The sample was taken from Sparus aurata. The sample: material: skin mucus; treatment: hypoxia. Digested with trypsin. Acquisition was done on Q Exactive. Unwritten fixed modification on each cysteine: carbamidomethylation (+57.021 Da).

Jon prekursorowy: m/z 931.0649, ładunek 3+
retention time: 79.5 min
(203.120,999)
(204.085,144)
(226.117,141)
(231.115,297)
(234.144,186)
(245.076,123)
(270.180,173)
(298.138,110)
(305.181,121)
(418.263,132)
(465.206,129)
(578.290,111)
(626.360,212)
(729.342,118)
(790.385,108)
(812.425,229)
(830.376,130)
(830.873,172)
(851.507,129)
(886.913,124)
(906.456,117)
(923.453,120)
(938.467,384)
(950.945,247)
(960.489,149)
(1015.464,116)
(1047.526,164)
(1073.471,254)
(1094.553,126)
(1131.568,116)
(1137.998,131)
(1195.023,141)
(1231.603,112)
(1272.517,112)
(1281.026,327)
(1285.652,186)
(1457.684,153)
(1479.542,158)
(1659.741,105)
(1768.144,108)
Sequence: MVGDDEDEGALSDSEGHSGLAADDLASK 90%
Mods: none; Elemental formula: C111H175N31O51S; Calculated monoisotopic mass: 2790.1774 Da; Precursor mass error: -1.6 ppm; Backbone bonds with an ion: 13 of 27; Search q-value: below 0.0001; From protein: Protein phosphatase 1, regulatory (inhibitor) subunit 2 (ppp1r2, A0A671Z4H0); Protein positions: 81-108; Taxon: Sparus aurata; Measured neutral mass: 2790.173 Da; Order not shown by the fragments: M1-V2, G3-D4, D5-D7, G9-A10, S12-D13, S14-H17, G19-L20, A21-D24, S27-K28
Marked peaks: 203.12 = a2, 1281.03 = y26++, 231.12 = b2, 950.95 = y20++, 234.14 = y2, 830.87 = y17++ isotope, 1047.53 = y11, 1457.68 = y15, 960.49 = y10, 1195.02 = y24++, 418.26 = y4, 830.38 = y17++, 886.91 = y18++, 245.08 = int(DE), 305.18 = y3, 729.34 = y15++, 1015.46 = y21++, 1272.52 = y26-NH3++, 790.39 = y8, 1659.74 = y17